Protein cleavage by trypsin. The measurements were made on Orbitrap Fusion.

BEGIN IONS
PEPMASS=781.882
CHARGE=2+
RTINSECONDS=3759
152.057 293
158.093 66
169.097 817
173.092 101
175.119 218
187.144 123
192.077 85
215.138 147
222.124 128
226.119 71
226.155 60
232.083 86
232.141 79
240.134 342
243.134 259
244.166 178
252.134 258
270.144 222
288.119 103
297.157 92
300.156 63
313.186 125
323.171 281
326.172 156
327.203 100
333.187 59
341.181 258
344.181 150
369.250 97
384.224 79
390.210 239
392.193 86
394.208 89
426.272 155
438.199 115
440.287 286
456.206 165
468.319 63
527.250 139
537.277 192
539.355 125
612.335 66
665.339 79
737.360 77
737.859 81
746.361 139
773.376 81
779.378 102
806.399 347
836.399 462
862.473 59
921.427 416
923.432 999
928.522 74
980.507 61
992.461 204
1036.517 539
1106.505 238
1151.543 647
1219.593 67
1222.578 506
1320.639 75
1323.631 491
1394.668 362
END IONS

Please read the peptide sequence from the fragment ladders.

A neutral mass of 1561.749 Da follows from the precursor at m/z 781.882 with charge 2+.

Take water plus a proton (19.018) as the start and read the y series from the C-terminus:
y1 175.119: +156.101 = R
y2 232.141: +57.022 = G
y3 333.187: +101.046 = T
y4 390.210: +57.023 = G
y5 537.277: +147.067 = F
y6 665.339: +128.062 = Q
y7 779.378: +114.039 = N
y8 836.399: +57.021 = G
y9 923.432: +87.033 = S
y10 1036.517: +113.085 = L/I
y11 1151.543: +115.026 = D
y12 1222.578: +71.035 = A
y13 1323.631: +101.053 = T
y14 1394.668: +71.037 = A
From the last y ion to the whole peptide (MH+): 168.09 = perhaps A + P (order unknown)

Start at 1.007 (a proton) and follow the b series from the N-terminus:
b2 169.097: +168.090 = perhaps A + P (order unknown)
b3 240.134: +71.037 = A
b4 341.181: +101.047 = T
b ion 527.250: +186.069 = perhaps W, or A + D, or E + G (order unknown)

Putting the steps together: [168.090 Da]ATADLSGNQFGTGR. This is not a full sequence. Mass does not tell L from I, so L stands for either.

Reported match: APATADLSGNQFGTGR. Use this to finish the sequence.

168.090: AP, 168.090 by calculation
Its calculated mass is 1561.748 Da, and the precursor gives 1561.749.

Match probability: 99%
What each peak is: 175.119 -> y1 | 232.141 -> y2 | 333.187 -> y3 | 390.210 -> y4 | 537.277 -> y5 | 665.339 -> y6 | 779.378 -> y7 | 836.399 -> y8 | 923.432 -> y9 | 1036.517 -> y10 | 1151.543 -> y11 | 1222.578 -> y12 | 1323.631 -> y13 | 1394.668 -> y14 | 746.361 -> y15²⁺ | 169.097 -> b2 | 240.134 -> b3 | 341.181 -> b4 | 527.250 -> b6 | 158.093 -> y1-NH3 | 737.360 -> y15-H2O²⁺ | 222.124 -> b3-H2O | 323.171 -> b4-H2O | 394.208 -> b5-H2O | 313.186 -> a4 | 173.092 -> AT internal | 252.134 -> PAT-H2O internal | 270.144 -> PAT internal | 288.119 -> TAD internal | 300.156 -> ADL internal | 456.206 -> PATAD internal | 737.859 -> y15-H2O²⁺+i